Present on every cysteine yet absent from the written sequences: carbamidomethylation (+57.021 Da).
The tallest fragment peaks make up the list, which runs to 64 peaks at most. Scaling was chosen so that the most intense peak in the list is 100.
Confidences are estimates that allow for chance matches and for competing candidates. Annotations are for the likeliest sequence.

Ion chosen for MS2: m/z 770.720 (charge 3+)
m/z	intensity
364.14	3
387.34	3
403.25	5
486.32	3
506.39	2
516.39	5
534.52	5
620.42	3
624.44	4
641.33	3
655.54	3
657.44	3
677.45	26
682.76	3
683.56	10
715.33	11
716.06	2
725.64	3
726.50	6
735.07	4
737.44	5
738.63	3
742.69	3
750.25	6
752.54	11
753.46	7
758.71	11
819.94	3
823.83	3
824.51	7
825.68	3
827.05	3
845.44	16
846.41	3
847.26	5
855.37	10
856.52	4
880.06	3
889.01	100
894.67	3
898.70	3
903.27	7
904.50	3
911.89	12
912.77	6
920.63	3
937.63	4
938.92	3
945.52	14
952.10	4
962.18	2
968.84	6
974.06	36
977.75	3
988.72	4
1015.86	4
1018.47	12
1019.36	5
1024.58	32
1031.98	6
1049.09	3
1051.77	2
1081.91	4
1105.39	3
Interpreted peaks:
y12 2+ 715.33
y14 2+ +FL 845.44
y15 2+ +S 889.01
y16 2+ +I 945.52
y17 2+ +G 974.06
y18 2+ +T 1024.58
y18 3+ 683.56
b3 +DFT 364.14
y18-H2O 3+ 677.45
Peptide: DFTGISFLNLVDFDALYGHR(+10.01) (probable, 90%)
Modified residues: a heavy SILAC label on R20 | Calculated mass: 2309.1356 Da | Backbone bonds with an ion: 6 of 19 | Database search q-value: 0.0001 | Protein match: Phosphopentomutase (deoB, A6QDC3) | Position in protein: 273-292 | Taxon: Staphylococcus aureus | Neutral mass: 2309.138 Da | Stretches of unproven order: D1-F2, F7-L8, N9-R20

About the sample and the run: The sample was taken from Staphylococcus aureus subsp. aureus str. Newman. Peptides were generated by digestion with trypsin. The spectra were recorded with CID fragmentation. The fragment scans are low resolution (about ±0.5 m/z).